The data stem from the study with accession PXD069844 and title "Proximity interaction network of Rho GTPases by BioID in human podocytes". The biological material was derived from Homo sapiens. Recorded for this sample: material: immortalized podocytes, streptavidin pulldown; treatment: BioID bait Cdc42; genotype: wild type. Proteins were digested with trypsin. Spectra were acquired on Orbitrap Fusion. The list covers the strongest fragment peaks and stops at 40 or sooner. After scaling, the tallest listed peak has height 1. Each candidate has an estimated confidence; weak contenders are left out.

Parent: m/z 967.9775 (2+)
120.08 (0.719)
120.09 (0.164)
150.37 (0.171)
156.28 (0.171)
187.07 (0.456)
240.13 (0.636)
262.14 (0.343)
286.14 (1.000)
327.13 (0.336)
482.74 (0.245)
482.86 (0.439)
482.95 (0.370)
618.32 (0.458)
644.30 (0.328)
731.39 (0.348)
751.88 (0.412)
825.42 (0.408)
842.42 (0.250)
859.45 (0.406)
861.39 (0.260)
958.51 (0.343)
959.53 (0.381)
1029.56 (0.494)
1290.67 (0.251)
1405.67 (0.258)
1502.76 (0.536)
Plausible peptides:
1) EGVFPDNFAVQINELDK [very high, 99%]
Theoretical neutral mass: 1933.9422 Da
Precursor error: -0.9 ppm
Share of listed intensity explained: 70%
Cleavages seen: 10 of 16
Organism: Homo sapiens
Residues whose order the peaks leave open: E1-G2, P5-D6, N7-F8, N13-L15, D16-K17
Identified fragments:
120.08	imm(F)
187.07	b2
262.14	y2
286.14	b3
327.13	internal-PDN
618.32	y5
644.30	internal-PDNFAV
731.39	y6
751.88	y13^2
825.42	y14^2
842.42	y7-17
859.45	y7
958.51	y8
1029.56	y9
1290.67	y11
1502.76	y13